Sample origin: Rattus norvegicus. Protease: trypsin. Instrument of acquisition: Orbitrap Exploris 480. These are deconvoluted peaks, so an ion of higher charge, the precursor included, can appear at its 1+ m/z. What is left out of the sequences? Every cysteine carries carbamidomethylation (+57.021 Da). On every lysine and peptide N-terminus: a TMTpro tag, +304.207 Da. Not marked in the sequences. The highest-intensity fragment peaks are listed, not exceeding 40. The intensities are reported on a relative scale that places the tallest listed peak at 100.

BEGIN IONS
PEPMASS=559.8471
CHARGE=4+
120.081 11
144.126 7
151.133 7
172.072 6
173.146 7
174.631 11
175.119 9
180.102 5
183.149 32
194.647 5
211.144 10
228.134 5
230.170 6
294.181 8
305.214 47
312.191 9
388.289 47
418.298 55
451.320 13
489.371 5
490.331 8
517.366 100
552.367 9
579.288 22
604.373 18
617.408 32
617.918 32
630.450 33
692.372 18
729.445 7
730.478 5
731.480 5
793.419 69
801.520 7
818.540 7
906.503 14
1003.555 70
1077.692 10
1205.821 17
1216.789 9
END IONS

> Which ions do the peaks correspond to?
120.081 = F immonium | 172.072 = internal NG | 175.119 = y1 | 183.149 = internal PI-CO | 211.144 = internal PI | 228.134 = internal IN | 294.181 = internal PIT-H2O | 305.214 = cleaved tag | 312.191 = internal PIT | 418.298 = b1 | 489.371 = a2 | 490.331 = internal GK | 517.366 = b2 | 579.288 = y4 | 604.373 = internal NGK | 617.408 = b6 2+ | 630.450 = b3 | 692.372 = y5 | 793.419 = y6 | 801.520 = b5 | 906.503 = y7 | 1003.555 = y8 | 1216.789 = b6-NH3

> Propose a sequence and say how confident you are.
LVINGKPITIFQER
ID confidence: near certain

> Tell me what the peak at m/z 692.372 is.
The ion observed at m/z 692.372 is y5. It represents the last 5 residues (IFQER), charge 1+.